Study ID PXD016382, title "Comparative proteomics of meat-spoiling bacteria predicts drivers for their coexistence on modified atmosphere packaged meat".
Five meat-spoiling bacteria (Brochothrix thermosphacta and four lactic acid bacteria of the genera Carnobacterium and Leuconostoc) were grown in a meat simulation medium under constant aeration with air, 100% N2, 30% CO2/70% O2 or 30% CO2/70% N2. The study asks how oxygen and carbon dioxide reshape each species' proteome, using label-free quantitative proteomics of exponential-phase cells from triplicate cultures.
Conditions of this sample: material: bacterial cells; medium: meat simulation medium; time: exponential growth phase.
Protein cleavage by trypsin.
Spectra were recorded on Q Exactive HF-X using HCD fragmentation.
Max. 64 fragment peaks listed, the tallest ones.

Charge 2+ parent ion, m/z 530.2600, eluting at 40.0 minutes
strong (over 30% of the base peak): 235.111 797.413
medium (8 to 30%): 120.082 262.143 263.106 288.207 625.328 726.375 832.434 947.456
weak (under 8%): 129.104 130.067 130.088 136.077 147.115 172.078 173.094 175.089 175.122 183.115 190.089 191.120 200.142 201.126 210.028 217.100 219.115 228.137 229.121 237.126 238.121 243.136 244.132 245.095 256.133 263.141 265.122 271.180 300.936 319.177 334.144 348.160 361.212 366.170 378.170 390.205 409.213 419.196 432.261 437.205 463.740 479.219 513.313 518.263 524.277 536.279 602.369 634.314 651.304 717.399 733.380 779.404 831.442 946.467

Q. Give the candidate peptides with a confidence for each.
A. DFATTYVDK
Certainty: 99%
Alternatives: -

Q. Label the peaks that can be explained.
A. {"120.082": "Imm-F", "129.104": "y1-18", "130.088": "y1-17", "136.077": "Imm-Y", "147.115": "y1", "173.094": "int AT", "191.120": "int FA-28", "219.115": "int FA", "235.111": "a2", "237.126": "int TY-28", "244.132": "y2-18", "245.095": "b2-18", "262.143": "y2", "263.106": "b2", "263.141": "int YV", "265.122": "int TY", "334.144": "b3", "348.160": "int TTY-18", "361.212": "y3", "366.170": "int TTY", "378.170": "int YVD", "390.205": "y7-18(2+)", "437.205": "int ATTY", "463.740": "y8-18(2+)", "479.219": "int TYVD", "524.277": "y4", "625.328": "y5", "726.375": "y6", "779.404": "y7-18", "797.413": "y7"}

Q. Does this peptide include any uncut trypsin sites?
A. Missed cleavages: none.

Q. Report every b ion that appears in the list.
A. b2 and b3.